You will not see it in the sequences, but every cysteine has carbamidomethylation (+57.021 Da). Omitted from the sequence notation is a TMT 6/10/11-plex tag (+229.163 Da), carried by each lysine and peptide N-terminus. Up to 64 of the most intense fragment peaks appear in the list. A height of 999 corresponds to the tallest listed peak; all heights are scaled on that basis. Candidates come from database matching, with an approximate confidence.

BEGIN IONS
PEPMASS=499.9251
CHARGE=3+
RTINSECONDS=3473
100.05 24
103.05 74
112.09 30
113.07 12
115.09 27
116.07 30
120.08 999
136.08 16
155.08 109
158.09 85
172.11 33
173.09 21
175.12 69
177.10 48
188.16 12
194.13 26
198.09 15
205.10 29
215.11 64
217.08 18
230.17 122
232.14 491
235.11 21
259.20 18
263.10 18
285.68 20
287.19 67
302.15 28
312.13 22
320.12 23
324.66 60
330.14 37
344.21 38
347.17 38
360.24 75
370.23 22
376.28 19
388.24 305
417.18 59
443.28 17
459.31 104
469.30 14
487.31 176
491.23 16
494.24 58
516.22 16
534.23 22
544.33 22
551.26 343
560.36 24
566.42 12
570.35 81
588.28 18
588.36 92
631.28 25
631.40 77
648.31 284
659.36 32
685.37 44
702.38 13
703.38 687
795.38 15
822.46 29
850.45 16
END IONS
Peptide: GTVTDFPGFDGR
Match confidence: 99%
PTMs: only the fixed ones
Chemical formula: C64[13C]4H101N16[15N]O21
Calculated monoisotopic mass: 1496.7462 Da
Precursor mass error: +4.8 ppm
Intensity explained: 89%
Bonds covered: 11 of 11
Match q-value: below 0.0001
Source protein: Annexin A5 (Anxa5, P48036)
Residues: 5-16
Organism: Mus musculus
Order not shown by the fragments: none
Matched peaks:
* 175.12 = y1
* 232.14 = y2
* 347.17 = y3
* 494.24 = y4
* 551.26 = y5
* 648.31 = y6
* 324.66 = y6^2
* 795.38 = y7
* 287.19 = b1
* 388.24 = b2
* 487.31 = b3
* 588.36 = b4
* 703.38 = b5
* 850.45 = b6
* 158.09 = y1-NH3
* 215.11 = y2-NH3
* 330.14 = y3-NH3
* 534.23 = y5-NH3
* 631.28 = y6-NH3
* 370.23 = b2-H2O
* 469.30 = b3-H2O
* 570.35 = b4-H2O
* 685.37 = b5-H2O
* 259.20 = a1
* 360.24 = a2
* 459.31 = a3
* 560.36 = a4
* 822.46 = a6
* 155.08 = int PG
* 177.10 = int GF-CO
* 205.10 = int GF
* 217.08 = int TD
* 235.11 = int DF-CO
* 263.10 = int DF
* 302.15 = int FPG
* 320.12 = int GFD
* 417.18 = int DFPG
* 112.09 = imm R-NH3
* 120.08 = imm F
* 230.17 = whole tag

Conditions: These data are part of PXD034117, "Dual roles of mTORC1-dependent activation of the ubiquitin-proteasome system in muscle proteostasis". Material from Mus musculus was analysed. Peptides were generated by digestion with trypsin. The instrument used was Q Exactive HF.